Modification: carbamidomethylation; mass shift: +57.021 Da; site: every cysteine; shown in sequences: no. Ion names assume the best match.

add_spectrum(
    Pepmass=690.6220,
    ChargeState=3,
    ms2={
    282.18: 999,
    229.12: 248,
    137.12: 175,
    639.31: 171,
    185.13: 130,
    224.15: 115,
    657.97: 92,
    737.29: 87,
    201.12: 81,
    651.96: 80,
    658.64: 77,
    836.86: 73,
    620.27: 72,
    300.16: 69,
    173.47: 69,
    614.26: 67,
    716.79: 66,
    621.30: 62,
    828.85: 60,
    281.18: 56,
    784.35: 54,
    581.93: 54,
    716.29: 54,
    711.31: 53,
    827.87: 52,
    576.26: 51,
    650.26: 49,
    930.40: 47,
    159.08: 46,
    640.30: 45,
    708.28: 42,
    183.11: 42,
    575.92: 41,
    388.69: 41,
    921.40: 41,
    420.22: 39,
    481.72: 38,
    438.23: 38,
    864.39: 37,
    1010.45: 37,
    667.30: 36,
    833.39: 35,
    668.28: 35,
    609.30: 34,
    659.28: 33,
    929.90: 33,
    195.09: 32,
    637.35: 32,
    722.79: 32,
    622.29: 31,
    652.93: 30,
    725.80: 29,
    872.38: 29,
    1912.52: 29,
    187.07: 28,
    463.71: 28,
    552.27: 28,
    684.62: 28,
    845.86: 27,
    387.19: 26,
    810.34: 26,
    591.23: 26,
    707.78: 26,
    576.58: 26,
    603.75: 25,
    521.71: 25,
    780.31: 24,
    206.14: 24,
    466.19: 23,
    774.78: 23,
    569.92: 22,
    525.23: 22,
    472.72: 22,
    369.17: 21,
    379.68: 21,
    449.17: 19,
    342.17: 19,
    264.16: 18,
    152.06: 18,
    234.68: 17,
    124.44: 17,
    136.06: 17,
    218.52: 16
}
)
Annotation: 185.13 is y1; 282.18 is y2; 449.17 is y3; 650.26 is y5; 737.29 is y6; 466.19 is y8 2+; 921.40 is y16 2+; 652.93 is y17 3+; 229.12 is b2; 300.16 is b3; 387.19 is b4; 637.35 is b6; 1010.45 is b9; 667.30 is b12 2+; 438.23 is y4-H3PO4; 552.27 is y5-H3PO4; 639.31 is y6-H3PO4; 388.69 is y7-H3PO4 2+; 833.39 is y8-H3PO4; 481.72 is y9-H3PO4 2+; 521.71 is y9-H2O 2+; 603.75 is y11-H3PO4 2+; 668.28 is y12-H3PO4 2+; 708.28 is y12-H2O 2+; 836.86 is y15-H3PO4 2+; 872.38 is y16-H3PO4 2+; 929.90 is y17-H3PO4 2+; 369.17 is b4-H2O; 845.86 is b16-H3PO4 2+; 201.12 is a2; 657.97 is precursor-H3PO4 3+; 684.62 is precursor-H2O 3+; 159.08 is int. AS; 187.07 is int. DA; 195.09 is int. GH; 206.14 is int. SK(+8.01)-H2O; 224.15 is int. SK(+8.01); 640.30 is y6-H3PO4 13C; 930.40 is y17-H3PO4 2+ 13C
Top hit: IDASK(+8.01)NEEDEGHSNSS(+79.97)PR(+10.01)
Assignment confidence: 95%
Molecular formula: C65[13C]12H123N20[15N]6O38P
Calculated mass: 2068.8454 Da
Precursor mass error: -0.6 ppm
Share of listed intensity explained: 62%
Backbone bonds with an ion: 12 of 17
From protein: Heterogeneous nuclear ribonucleoprotein D0 (HNRNPD, Q14103)
Location: 68-85
Residues the ladder does not order: K5-N6, E7-D9, G11-H12, N14-S15

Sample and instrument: This one is from Homo sapiens. MS/MS acquired on Orbitrap Fusion.